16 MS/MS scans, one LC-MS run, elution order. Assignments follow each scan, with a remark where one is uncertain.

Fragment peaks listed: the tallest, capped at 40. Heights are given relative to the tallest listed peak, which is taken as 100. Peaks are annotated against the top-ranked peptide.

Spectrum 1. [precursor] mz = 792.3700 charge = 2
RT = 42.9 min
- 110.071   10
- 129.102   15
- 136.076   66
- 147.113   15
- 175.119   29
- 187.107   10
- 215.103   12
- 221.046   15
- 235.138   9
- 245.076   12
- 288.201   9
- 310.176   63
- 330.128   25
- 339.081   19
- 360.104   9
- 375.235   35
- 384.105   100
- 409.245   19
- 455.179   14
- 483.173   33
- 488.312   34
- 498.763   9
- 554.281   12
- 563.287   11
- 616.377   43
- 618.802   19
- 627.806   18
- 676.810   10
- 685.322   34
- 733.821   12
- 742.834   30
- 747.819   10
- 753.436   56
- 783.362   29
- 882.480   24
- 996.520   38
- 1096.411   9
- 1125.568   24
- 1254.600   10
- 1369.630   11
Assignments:
y1 +R	175.119
y2 +L	288.201
y3 +S	375.235
y4 +L	488.312
y5 +Q	616.377
y6 +H	753.436
y7 +E	882.480
y8 +N	996.520
y8^2	498.763
y9 +E	1125.568
y9^2	563.287
y10 +E	1254.600
y10^2	627.806
y11 +D	1369.630
y11^2	685.322
y12^2 +D	742.834
b2 +VD	215.103
b3 +D	330.128
b9	1096.411
y9-H2O^2	554.281
y10-H2O^2	618.802
y11-NH3^2	676.810
y12-H2O^2	733.821
a2	187.107
precursor-H2O^2	783.362
internal-DE	245.076
internal-DDE	360.104
H immonium	110.071
Peptide call: VDDEENEHQLSLR - secure, 99%
Calculated monoisotopic mass: 1582.7223 Da; Cleavages seen: 12 of 12; Observed mass: 1582.725 Da

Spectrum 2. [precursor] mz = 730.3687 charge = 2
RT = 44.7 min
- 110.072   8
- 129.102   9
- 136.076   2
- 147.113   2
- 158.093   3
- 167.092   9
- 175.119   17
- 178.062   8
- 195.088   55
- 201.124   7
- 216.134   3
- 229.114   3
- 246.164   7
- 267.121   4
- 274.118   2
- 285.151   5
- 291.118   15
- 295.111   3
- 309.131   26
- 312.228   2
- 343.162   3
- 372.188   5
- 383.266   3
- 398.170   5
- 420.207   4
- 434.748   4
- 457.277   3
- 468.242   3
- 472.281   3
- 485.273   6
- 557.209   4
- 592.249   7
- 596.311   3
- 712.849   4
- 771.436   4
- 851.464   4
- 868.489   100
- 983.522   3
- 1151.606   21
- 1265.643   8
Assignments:
y1 +R	175.119
y7	771.436
y8 +P	868.489
y8^2	434.748
y9 +D	983.522
y11 +PA	1151.606
y12 +N	1265.643
b2 +GH	195.088
b3 +N	309.131
b6 +PAD	592.249
y1-NH3	158.093
y8-NH3	851.464
b3-H2O	291.118
a2	167.092
internal-NPAD	398.170
H immonium	110.072
Peptide call: GHNPADPPSVIEAR - probable, 90%
Calculated monoisotopic mass: 1458.7215 Da; Cleavages seen: 6 of 13; Observed mass: 1458.723 Da

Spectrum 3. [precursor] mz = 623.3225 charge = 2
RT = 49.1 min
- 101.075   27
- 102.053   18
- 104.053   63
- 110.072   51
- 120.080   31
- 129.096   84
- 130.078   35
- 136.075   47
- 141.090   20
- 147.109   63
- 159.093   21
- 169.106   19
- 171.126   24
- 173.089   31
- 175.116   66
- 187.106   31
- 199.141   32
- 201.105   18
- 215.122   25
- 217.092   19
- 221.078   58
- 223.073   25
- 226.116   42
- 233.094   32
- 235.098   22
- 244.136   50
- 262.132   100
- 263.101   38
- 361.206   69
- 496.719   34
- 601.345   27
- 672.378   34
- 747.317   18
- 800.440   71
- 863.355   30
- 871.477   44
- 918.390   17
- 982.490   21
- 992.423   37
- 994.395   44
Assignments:
y1 +R	175.116
y6	601.345
y7 +A	672.378
y9 +GA	800.440
y10 +A	871.477
b2 +VS	187.106
b3-H2O	226.116
M immonium	104.053
Peptide call: VSGMAGAAGGALQR - probable, 90%
Calculated monoisotopic mass: 1244.6296 Da; Cleavages seen: 6 of 13; Observed mass: 1244.630 Da

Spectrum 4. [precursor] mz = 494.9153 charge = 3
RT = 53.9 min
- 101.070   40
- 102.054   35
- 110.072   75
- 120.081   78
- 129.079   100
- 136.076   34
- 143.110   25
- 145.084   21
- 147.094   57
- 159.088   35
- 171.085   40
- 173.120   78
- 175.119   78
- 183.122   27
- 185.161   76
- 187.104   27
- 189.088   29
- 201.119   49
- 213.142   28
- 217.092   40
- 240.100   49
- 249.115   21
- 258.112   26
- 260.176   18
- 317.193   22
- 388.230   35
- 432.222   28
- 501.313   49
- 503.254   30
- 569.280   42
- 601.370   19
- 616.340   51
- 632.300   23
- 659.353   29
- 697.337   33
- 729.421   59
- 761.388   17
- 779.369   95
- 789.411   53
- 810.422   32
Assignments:
y1 +R	175.119
y4 +AAD	432.222
y5 +H	569.280
y6 +Q	697.337
y7 +L	810.422
a2	189.088
Q immonium	101.070
H immonium	110.072
Peptide call: TDTQNLLQHAADR - probable, 90%
Calculated monoisotopic mass: 1481.7223 Da; Cleavages seen: 5 of 12; Observed mass: 1481.724 Da

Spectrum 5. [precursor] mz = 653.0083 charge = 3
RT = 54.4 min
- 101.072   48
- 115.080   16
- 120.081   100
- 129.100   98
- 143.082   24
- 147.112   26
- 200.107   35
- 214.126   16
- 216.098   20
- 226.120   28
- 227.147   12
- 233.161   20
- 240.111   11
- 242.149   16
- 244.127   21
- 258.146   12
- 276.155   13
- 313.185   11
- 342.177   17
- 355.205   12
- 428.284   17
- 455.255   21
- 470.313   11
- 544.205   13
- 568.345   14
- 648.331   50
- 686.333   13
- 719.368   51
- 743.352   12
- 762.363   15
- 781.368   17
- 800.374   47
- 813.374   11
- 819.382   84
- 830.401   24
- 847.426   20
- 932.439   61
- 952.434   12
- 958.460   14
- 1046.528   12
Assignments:
y1 +K	147.112
y6	648.331
y7 +A	719.368
y8 +Q	847.426
y10 +AQ	1046.528
b2 +AA	143.082
b4 +AQ	342.177
b6 +LL	568.345
y4-NH3^2	244.127
y8-NH3	830.401
y9-NH3	958.460
y13-H2O^2	686.333
internal-AGS	216.098
internal-AQL	313.185
Q immonium	101.072
Peptide call: AAAQLLQSQAQQAGSQQTK - secure, 99%
Calculated monoisotopic mass: 1956.0025 Da; Cleavages seen: 8 of 18; Observed mass: 1956.003 Da

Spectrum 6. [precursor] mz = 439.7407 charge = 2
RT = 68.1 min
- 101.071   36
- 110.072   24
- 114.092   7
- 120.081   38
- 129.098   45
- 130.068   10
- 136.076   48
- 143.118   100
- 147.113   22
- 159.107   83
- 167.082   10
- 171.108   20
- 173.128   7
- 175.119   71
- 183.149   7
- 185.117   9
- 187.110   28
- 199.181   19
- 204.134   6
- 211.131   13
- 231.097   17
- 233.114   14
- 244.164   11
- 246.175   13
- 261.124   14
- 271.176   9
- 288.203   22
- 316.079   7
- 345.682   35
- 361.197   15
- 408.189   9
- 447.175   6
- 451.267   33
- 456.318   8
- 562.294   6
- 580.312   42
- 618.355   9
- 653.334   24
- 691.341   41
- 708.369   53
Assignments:
y1 +R	175.119
y2 +L	288.203
y3 +Y	451.267
y4 +E	580.312
y5 +Q	708.369
y4-H2O	562.294
y5-NH3	691.341
y5-H2O^2	345.682
a2	143.118
a3	271.176
Q immonium	101.071
Y immonium	136.076
Peptide call: GLQEYLR - secure, 99%
Calculated monoisotopic mass: 877.4658 Da; Cleavages seen: 5 of 6; Observed mass: 877.467 Da

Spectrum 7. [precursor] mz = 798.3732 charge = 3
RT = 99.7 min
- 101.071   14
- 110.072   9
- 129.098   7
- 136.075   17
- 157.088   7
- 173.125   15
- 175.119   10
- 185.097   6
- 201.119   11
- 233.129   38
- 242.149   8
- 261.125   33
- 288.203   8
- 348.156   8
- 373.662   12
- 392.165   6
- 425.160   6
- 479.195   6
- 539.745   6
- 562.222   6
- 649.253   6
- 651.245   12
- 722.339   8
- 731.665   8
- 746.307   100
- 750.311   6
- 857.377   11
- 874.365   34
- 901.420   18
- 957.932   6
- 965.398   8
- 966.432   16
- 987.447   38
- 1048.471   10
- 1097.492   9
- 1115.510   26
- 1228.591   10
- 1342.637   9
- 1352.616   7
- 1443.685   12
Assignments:
y1 +R	175.119
y3 +C[Methylthio]T	425.160
y4 +H	562.222
y5 +S	649.253
y6 +P	746.307
y6^2	373.662
y7 +Q	874.365
y8 +L	987.447
y9 +Q	1115.510
y10 +L	1228.591
y11 +N	1342.637
y12 +T	1443.685
y12^2	722.339
y16^2	901.420
y18^2 +YM	1048.471
y19^3 +P	731.665
y9-H2O	1097.492
y17-H2O^2	957.932
internal-PY-CO	233.129
internal-LQ	242.149
internal-PY	261.125
internal-SPY	348.156
internal-PYM	392.165
internal-SPYM	479.195
internal-PYMSGD	651.245
Q immonium	101.071
H immonium	110.072
Y immonium	136.075
Peptide call: ISPYMSGDVTNLQLQPSHC[Methylthio]TR - secure, 99%
Calculated monoisotopic mass: 2392.0974 Da; Cleavages seen: 14 of 20; Observed mass: 2392.098 Da

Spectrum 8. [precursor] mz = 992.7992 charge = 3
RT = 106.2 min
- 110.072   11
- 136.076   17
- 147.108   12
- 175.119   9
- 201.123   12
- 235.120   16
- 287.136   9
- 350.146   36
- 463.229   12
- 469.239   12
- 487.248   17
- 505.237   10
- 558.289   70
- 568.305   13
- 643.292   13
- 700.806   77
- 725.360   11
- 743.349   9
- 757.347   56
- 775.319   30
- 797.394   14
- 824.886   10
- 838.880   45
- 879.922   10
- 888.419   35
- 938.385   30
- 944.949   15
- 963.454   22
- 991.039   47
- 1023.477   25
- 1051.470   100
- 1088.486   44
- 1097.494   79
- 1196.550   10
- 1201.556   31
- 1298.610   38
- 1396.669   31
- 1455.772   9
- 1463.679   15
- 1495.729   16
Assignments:
y5	558.289
y10	1088.486
y11 +I	1201.556
y13 +YV	1463.679
y17^2	963.454
b7	775.319
b8 +Y	938.385
b9 +I	1051.470
b11^2 +PH	643.292
b12^2 +D	700.806
b13^2 +I	757.347
b14^2 +Y	838.880
b15^2 +V	888.419
b16^2 +I	944.949
a9	1023.477
internal-PH	235.120
internal-GTQ	287.136
internal-PHD	350.146
internal-IPHD	463.229
internal-PHDIYV	725.360
H immonium	110.072
Y immonium	136.076
Peptide call: TRDDTADYIPHDIYVIGTQEDPQGEK - probable, 90%
Calculated monoisotopic mass: 2975.3785 Da; Cleavages seen: 10 of 25; Observed mass: 2975.376 Da

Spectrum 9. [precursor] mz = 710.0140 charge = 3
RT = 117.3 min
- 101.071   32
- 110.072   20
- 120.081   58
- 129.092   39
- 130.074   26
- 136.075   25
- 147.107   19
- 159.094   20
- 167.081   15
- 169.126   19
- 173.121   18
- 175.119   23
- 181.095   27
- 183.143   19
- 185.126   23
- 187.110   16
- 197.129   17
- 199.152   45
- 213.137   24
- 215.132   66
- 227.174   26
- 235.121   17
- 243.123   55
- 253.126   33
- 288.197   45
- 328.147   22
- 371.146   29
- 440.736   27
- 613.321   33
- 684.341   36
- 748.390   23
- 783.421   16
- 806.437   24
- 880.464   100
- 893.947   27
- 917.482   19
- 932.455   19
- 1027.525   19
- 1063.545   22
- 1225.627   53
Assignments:
y1 +R	175.119
y6	684.341
y7 +V	783.421
y8 +P	880.464
y8^2	440.736
y9 +F	1027.525
y11 +PT	1225.627
y11^2	613.321
Q immonium	101.071
H immonium	110.072
F immonium	120.081
W immonium	159.094
Peptide call: EMQQWTVPTFPVSGHDLR - probable, 90%
Calculated monoisotopic mass: 2127.0208 Da; Cleavages seen: 6 of 17; Observed mass: 2127.020 Da

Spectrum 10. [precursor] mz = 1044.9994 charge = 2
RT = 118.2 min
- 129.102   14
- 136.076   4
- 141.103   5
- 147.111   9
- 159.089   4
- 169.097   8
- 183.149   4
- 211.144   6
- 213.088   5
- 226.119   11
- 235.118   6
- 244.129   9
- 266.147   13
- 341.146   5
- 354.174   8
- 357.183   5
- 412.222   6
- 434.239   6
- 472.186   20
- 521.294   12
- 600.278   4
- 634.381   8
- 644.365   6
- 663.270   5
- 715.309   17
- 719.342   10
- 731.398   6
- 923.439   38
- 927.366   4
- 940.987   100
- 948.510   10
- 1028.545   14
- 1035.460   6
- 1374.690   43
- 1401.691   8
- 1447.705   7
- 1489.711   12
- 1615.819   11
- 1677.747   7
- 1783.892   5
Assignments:
y1 +K	147.111
y5	521.294
y6 +L	634.381
y8 +WQ	948.510
y12	1374.690
y13 +D	1489.711
y15 +GM	1677.747
y17^2 +PA	923.439
b2 +KD	244.129
b4 +PA	412.222
b6 +GM	600.278
b7 +D	715.309
y1-H2O	129.102
b2-H2O	226.119
internal-DPAG	341.146
internal-PAGMD	472.186
W immonium	159.089
Peptide call: KDPAGMDPDDVWQLSSSLK - probable, 90%
Calculated monoisotopic mass: 2087.9834 Da; Cleavages seen: 8 of 18; Observed mass: 2087.984 Da

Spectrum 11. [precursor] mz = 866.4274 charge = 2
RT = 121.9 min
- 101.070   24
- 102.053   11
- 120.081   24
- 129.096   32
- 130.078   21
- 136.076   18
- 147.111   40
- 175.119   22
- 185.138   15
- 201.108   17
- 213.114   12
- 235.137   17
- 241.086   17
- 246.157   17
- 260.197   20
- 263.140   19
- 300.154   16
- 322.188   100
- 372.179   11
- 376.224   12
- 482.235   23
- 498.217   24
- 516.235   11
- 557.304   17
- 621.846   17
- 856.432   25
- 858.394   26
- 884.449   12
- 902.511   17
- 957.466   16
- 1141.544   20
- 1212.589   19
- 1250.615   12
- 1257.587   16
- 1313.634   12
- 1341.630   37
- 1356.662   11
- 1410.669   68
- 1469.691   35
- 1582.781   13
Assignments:
y1 +R	175.119
y2 +F	322.188
y10	1250.615
b4	482.235
b12	1410.669
Q immonium	101.070
F immonium	120.081
Peptide call: [Gln->pyro-Glu]-QRVDVLENQVMDFR - uncertain, 60%
Observed mass: 1730.840 Da

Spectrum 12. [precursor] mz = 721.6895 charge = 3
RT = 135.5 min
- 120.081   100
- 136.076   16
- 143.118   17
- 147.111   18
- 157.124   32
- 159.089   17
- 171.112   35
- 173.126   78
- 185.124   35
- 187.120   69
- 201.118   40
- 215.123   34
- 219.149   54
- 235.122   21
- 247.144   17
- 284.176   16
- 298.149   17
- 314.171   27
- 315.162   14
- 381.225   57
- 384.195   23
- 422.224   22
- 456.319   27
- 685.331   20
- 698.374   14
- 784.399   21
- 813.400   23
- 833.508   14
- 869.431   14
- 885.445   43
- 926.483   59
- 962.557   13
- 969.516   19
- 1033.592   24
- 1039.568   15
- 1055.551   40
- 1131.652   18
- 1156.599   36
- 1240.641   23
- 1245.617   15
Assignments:
y1 +K	147.111
y2 +H	284.176
y3 +P	381.225
y9	969.516
y11 +FE	1245.617
b2 +FV	247.144
a2	219.149
F immonium	120.081
Y immonium	136.076
W immonium	159.089
Peptide call: FVAGDEWLFEGPGTYIPHK - probable, 90%
Calculated monoisotopic mass: 2162.0473 Da; Cleavages seen: 6 of 18; Observed mass: 2162.047 Da
Apparently also in the isolation window: VALTGLTVAEYFR, charge 2, m/z 720.40; its peaks: b2 171.112, y5 685.331, y6 784.399, y7 885.445, y9 1055.551, y10 1156.599

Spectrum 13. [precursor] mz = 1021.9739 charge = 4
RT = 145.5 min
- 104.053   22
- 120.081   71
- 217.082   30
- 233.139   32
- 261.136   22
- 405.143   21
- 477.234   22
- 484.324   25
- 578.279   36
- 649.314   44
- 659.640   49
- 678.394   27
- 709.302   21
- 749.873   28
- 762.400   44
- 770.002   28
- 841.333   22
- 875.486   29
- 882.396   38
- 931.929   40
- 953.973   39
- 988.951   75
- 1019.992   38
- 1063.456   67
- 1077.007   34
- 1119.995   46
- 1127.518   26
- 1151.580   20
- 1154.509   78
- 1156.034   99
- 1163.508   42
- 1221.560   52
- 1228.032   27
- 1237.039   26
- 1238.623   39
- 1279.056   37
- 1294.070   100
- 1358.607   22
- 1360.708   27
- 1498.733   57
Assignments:
y5	477.234
y6 +T	578.279
y7 +A	649.314
y8 +L	762.400
y9 +I	875.486
y11 +EF	1151.580
y12 +S	1238.623
y14 +PY	1498.733
y14^2	749.873
b17^2	882.396
b18^2 +V	931.929
b19^2 +N	988.951
b19^3	659.640
b20^2 +C[Methylthio]	1063.456
b20^3	709.302
b21^2 +L	1119.995
b22^2 +S	1163.508
b23^2 +F	1237.039
b24^2 +N	1294.070
b22-H2O^2	1154.509
b23-H2O^2	1228.032
internal-SE	217.082
F immonium	120.081
Peptide call: SNNTSKPSHSVDAHTAEVNC[Methylthio]LSFNPYSEFILATGSADK - probable, 90%
Calculated monoisotopic mass: 4083.8579 Da; Cleavages seen: 15 of 37; Observed mass: 4083.866 Da

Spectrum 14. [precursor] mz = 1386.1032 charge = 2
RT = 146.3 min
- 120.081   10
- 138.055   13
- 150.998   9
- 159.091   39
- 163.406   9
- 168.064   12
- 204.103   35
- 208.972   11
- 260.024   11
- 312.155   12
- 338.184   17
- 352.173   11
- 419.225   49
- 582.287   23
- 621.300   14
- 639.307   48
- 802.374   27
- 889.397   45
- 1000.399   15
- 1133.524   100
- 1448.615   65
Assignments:
y5	419.225
y6 +Y	582.287
y7 +G	639.307
y8 +Y	802.374
y9 +S	889.397
y11 +PF	1133.524
y14 +GEE	1448.615
y7-H2O	621.300
F immonium	120.081
W immonium	159.091
Peptide call: VGWSLDSC[Methylthio]STQLGEEPFSYGYGGTGK - probable, 90%
Calculated monoisotopic mass: 2770.1891 Da; Cleavages seen: 7 of 25; Observed mass: 2770.192 Da

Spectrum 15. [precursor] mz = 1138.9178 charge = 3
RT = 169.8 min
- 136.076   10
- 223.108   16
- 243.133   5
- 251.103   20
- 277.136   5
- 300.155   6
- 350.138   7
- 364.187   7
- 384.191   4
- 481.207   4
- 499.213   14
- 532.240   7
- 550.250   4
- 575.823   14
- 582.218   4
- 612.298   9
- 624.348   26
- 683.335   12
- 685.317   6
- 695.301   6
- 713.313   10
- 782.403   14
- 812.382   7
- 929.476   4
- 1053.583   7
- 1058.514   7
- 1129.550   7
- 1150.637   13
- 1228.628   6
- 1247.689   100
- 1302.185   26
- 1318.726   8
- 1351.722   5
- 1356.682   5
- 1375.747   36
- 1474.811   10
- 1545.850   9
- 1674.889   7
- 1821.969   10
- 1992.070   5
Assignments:
y9	1053.583
y10 +P	1150.637
y10^2	575.823
y11 +P	1247.689
y11^2	624.348
y12 +A	1318.726
y13 +G	1375.747
y14 +V	1474.811
y15 +A	1545.850
y16 +E	1674.889
y17 +F	1821.969
y19 +AV	1992.070
y25^2	1302.185
y26^2 +V	1351.722
b2 +SY	251.103
b3 +I	364.187
b5 +EG	550.250
b6 +Y	713.313
b7 +V	812.382
b5-H2O	532.240
b6-H2O	695.301
a2	223.108
a6	685.317
internal-IE	243.133
internal-IEG	300.155
internal-PSQA	384.191
internal-PSQAD	499.213
internal-PSQADI	612.298
Y immonium	136.076
Peptide call: SYIEGYVPSQADIAVFEAVGAPPPAELFHALR - probable, 90%
Calculated monoisotopic mass: 3413.7296 Da; Cleavages seen: 15 of 31; Observed mass: 3413.732 Da

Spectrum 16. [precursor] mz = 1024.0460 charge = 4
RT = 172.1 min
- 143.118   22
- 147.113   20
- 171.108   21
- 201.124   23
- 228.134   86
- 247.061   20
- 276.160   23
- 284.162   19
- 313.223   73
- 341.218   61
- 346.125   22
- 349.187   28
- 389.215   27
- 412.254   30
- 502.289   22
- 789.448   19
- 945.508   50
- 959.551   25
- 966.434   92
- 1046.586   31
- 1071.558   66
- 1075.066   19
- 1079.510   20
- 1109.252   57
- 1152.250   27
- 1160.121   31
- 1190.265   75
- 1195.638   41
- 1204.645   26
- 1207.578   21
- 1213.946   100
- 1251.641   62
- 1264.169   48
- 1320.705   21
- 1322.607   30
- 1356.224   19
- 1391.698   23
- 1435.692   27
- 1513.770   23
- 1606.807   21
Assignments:
y1 +K	147.113
y3 +AM	349.187
y7^2	389.215
y9 +PA	945.508
y20^2	1075.066
y22^2 +AV	1160.121
y23^2 +A	1195.638
y24^2 +H	1264.169
y25^2 +L	1320.705
y26^2 +A	1356.224
y29^2 +DEA	1513.770
y31^2 +SV	1606.807
y31^3	1071.558
y32^3 +L	1109.252
y33^3 +E	1152.250
y34^3 +N	1190.265
y35^3 +A	1213.946
y36^3 +L	1251.641
b3 +IGG	228.134
b4 +I	341.218
a2	143.118
a4	313.223
internal-LS	201.124
internal-ILAN	412.254
Peptide call: IGGILANELSVDEAALHAAVIAINEAIDHQVPADTLVAMK - probable, 90%
Calculated monoisotopic mass: 4092.1565 Da; Cleavages seen: 18 of 39; Observed mass: 4092.155 Da

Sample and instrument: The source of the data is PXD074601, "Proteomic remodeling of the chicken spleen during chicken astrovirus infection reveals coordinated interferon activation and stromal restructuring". The biological source of the sample is Gallus gallus. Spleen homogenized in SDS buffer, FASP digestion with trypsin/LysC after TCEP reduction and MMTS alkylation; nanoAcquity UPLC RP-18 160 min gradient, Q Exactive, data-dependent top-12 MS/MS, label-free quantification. Sample details: strain: specific-pathogen-free White Leghorn; material: spleen; time: 4 days post-infection. The peptides come from proteins digested with trypsin. The instrument was Q Exactive.